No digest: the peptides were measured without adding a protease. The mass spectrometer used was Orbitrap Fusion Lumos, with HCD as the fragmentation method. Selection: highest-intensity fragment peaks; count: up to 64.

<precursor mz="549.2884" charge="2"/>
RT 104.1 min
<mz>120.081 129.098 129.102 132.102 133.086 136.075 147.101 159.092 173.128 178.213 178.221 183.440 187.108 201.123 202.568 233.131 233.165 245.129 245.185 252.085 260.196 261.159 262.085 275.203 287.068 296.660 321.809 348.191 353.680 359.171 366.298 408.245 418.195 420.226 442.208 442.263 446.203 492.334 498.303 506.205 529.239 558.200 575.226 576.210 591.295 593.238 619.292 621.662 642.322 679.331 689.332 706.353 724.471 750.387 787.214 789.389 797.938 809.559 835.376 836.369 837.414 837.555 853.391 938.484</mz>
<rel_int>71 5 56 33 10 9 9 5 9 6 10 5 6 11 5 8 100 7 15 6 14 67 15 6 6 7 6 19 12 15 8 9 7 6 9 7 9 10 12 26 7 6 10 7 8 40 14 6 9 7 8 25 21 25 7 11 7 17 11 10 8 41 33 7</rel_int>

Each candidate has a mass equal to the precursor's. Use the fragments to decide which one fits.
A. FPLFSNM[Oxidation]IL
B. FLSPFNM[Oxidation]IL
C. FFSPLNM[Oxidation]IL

Best fit: B
Counting the matched b and y ions gives 5 for A, 8 for B and 4 for C.

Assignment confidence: 0.99
Identified fragments: 132.102 y1, 245.185 y2, 750.387 y6, 837.414 y7, 261.159 b2, 348.191 b3, 706.353 b6, 853.391 b7, 442.263 y4-64, 689.332 b6-17, 789.389 b7-64, 835.376 b7-18, 836.369 b7-17, 233.165 a2, 173.128 int LS-28, 201.123 int LS, 245.129 int PF, 262.085 int NM[Oxidation], 359.171 int PFN, 446.203 int SPFN, 506.205 int PFNM[Oxidation], 619.292 int PFNM[Oxidation]I, 120.081 imm. F